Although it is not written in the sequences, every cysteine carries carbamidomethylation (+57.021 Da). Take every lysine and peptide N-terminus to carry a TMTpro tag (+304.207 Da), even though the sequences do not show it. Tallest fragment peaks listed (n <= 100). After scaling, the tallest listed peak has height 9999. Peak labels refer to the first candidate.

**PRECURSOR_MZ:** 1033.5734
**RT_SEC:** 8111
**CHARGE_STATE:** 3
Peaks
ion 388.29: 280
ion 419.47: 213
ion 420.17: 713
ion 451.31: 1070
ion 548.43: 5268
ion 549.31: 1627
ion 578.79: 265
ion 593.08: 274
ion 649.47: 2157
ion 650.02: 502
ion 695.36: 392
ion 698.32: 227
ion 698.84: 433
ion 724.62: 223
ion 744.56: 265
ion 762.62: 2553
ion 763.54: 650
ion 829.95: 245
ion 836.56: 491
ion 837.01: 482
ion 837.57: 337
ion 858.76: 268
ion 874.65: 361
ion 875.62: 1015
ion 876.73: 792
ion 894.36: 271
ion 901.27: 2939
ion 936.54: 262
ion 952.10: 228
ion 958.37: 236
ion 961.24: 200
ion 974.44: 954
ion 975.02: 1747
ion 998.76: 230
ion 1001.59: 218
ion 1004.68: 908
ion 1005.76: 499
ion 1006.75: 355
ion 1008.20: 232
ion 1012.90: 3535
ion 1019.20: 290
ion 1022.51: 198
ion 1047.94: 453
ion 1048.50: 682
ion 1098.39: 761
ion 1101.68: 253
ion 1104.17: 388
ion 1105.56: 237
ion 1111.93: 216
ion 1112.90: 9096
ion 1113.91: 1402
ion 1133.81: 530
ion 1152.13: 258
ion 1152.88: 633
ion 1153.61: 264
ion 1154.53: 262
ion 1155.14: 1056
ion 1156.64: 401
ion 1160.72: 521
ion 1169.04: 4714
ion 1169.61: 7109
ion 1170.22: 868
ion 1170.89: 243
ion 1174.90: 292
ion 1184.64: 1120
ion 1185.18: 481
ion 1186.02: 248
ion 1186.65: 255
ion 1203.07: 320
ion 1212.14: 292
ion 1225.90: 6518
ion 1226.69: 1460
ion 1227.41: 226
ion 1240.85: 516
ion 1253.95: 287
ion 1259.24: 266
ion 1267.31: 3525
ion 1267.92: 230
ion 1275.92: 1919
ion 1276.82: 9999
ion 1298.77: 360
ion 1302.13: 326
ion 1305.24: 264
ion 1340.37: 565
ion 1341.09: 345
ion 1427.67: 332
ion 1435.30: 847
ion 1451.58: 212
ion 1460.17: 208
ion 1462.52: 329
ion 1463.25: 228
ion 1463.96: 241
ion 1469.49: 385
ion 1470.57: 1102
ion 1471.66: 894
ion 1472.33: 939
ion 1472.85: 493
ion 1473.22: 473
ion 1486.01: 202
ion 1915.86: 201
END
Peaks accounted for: 451.31: y1 +K | 548.43: y2 +P | 649.47: y3 +T | 762.62: y4 +L | 875.62: y5 +I | 1004.68: y6 +E | 1298.77: y8 +FF | 1340.37: y17^2+ | 695.36: b3 +DFQ | 1184.64: b5 +GK | 836.56: b9^2+ | 901.27: b10^2+ +E | 974.44: b11^2+ +F | 1112.90: b13^2+ +FE | 1169.04: b14^2+ +I | 1225.90: b15^2+ +L | 1275.92: b16^2+ +T | 744.56: y4-H2O | 1133.81: y7-H2O | 763.54: y4 isotope | 1005.76: y6 isotope
Sequences that fit:
1. DFQGKPNFEEFFEILTPK (near certain)
Modified residues: only the fixed ones
Chemical formula: C128[13C]21H223N25[15N]6O39
Error: +1.2 ppm
Backbone bonds with an ion: 12 of 17
Species: Mus musculus
Stretches of unproven order: F2-Q3, G4-K5, P6-E9

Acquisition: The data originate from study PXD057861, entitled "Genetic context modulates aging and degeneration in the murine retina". Source organism: Mus musculus. The sample: material: retina; mixed conditions: nine mouse strains at 4, 12 and 18 months, both sexes, plus pooled carrier channel. The digest was prepared with trypsin. Recorded with CID fragmentation (instrument: Orbitrap Eclipse). Expect fragment mass errors of up to 0.5 m/z.